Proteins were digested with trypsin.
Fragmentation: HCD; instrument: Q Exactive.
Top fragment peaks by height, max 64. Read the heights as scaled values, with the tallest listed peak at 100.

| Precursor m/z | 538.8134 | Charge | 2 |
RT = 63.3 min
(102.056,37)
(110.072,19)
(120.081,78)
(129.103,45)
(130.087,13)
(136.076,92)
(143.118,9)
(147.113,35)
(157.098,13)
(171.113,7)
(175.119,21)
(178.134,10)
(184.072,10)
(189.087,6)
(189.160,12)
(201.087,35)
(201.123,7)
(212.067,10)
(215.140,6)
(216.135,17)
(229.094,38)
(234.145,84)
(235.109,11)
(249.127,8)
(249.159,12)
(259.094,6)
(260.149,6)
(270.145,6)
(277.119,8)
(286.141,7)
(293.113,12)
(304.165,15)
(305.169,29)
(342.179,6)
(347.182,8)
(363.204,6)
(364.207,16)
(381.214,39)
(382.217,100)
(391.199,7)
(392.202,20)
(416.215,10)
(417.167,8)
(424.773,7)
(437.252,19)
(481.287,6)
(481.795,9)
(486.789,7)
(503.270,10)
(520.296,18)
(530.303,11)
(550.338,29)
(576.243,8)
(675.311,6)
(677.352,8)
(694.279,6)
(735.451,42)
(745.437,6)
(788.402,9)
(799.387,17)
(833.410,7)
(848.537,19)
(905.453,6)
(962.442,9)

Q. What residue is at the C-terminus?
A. Arginine (R).

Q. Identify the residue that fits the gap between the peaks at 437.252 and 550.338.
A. With a residue mass of 113.084, leucine or isoleucine (L/I) matches the gap of 113.086.

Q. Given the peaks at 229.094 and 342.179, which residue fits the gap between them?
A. Spacing 113.085 -> leucine or isoleucine (L/I), residue mass 113.084.

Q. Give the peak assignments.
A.
136.08  Imm-Y
175.12  y1
212.07  b2-NH3
229.09  b2
342.18  b3
424.77  y6++
437.25  y3
481.80  y7++
530.30  precursor-NH3++
550.34  y4
735.45  y5
848.54  y6

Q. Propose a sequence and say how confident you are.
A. NNIK(cam)LYVR
Probability: 0.90